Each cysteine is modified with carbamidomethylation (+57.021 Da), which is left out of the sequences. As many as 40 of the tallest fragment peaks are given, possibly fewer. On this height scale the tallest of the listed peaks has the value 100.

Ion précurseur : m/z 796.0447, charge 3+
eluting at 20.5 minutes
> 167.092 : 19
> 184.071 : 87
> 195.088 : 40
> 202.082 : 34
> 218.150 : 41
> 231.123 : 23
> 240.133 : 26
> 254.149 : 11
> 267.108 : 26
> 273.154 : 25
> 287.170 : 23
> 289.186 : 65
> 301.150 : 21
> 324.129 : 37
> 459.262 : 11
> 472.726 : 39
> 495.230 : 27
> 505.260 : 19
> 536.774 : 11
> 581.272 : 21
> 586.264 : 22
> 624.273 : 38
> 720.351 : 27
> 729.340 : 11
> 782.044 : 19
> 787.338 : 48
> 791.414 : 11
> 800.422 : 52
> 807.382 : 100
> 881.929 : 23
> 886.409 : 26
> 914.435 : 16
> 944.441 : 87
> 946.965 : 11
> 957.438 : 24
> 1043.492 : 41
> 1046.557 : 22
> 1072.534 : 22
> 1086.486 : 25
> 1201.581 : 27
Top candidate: (carb)-SAVGHEYVAEVEKHSSQTDAAK, firm, 99%
Modified residues: carbamylation on the N-terminus
Chemical formula: C100H156N30O38
Calculated mass: 2385.1197 Da
Error: -3.1 ppm
Stretches of unproven order: S1-A2, G4-H5, S16-Q17, T18-D19, A21-K22
What each peak is: 167.092 [int GH-CO], 184.071 [b2-H2O+], 195.088 [int GH], 202.082 [b2+], 218.150 [y2+], 267.108 [int HE], 273.154 [a3+], 289.186 [y3+], 301.150 [b3+], 324.129 [int GHE], 472.726 [y9++], 495.230 [b5+], 505.260 [y5+], 536.774 [y10++], 624.273 [b6+], 720.351 [y7+], 787.338 [b7+], 807.382 [y8+], 881.929 [y16++], 886.409 [b8+], 944.441 [y9+], 957.438 [b9+], 1043.492 [y19++], 1072.534 [y10+], 1086.486 [b10+], 1201.581 [y11+]

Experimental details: Species of origin: Homo sapiens. Conditions of this sample: material: lung tissue; clinical group: lung squamous cell carcinoma tumor; method: label-free LC-MS/MS, Q Exactive, basic reversed-phase fractionation; fraction: bRPLC fraction 07. Digested with trypsin. Fragment ions were generated by HCD.